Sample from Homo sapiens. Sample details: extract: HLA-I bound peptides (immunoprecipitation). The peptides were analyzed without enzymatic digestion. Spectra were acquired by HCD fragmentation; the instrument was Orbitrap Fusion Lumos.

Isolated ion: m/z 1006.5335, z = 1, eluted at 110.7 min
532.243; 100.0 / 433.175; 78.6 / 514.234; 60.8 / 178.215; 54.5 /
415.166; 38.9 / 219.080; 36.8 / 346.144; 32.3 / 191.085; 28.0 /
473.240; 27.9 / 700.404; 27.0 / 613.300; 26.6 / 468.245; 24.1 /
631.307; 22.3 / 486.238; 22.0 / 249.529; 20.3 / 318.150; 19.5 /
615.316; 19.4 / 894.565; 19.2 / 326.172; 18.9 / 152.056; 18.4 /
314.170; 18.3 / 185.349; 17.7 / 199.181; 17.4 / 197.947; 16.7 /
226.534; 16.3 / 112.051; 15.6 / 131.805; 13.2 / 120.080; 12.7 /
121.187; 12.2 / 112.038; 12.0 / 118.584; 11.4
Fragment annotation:
b2	219.080
b3	318.150
b4	433.175
b5	532.243
b6	631.307
b4-H2O	415.166
b5-H2O	514.234
b6-H2O	613.300
a2	191.085
int VDV	314.170
int MVD	346.144
Leading candidate: SMVDVVMLL - confident
Modified residues: none
Theoretical neutral mass: 1005.5239 Da
Precursor error: +2.3 ppm
Backbone bonds with an ion: 5 of 8
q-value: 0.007
Protein: Large proline-rich protein BAG6 (BAG6, P46379)
Residues the ladder does not order: S1-M2, M7-L9